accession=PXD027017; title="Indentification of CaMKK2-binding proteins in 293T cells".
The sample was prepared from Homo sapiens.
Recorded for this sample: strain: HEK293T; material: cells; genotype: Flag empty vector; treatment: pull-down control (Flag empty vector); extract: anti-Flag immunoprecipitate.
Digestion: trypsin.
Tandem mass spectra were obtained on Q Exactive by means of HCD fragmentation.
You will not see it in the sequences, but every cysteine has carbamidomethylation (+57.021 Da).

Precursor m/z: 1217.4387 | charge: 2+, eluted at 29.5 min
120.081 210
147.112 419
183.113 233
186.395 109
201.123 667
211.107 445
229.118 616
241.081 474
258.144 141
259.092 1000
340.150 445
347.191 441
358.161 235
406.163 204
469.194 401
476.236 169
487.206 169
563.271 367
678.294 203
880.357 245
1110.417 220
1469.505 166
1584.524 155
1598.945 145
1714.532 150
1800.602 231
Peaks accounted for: 147.11 (y1), 347.19 (y3), 476.24 (y4), 563.27 (y5), 678.29 (y6), 880.36 (y8), 1110.42 (y10), 1469.51 (y13), 1584.52 (y14), 1800.60 (y16), 229.12 (b2), 358.16 (b3), 487.21 (b4), 258.14 (y2-18), 211.11 (b2-18), 340.15 (b3-18), 469.19 (b4-18), 201.12 (a2), 241.08 (int. EE-18), 259.09 (int. EE), 406.16 (int. EEF), 120.08 (Imm-F)
Matches:
#1 EVEEFSEDDDEDDSDDSEAEK	0.99
Mods: none
Chemical formula: C95H136N22O53
Share of listed intensity explained: 92%
Backbone bonds with an ion: 13 of 20
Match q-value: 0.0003
Source protein: WW domain-binding protein 11 (WBP11, Q9Y2W2)
Position in protein: 348-368
Protein's organism: Homo sapiens
Measured neutral mass: 2432.863 Da
Order taken from the database: E1-V2, S6-E7, D9-E11, S14-D15, A19-E20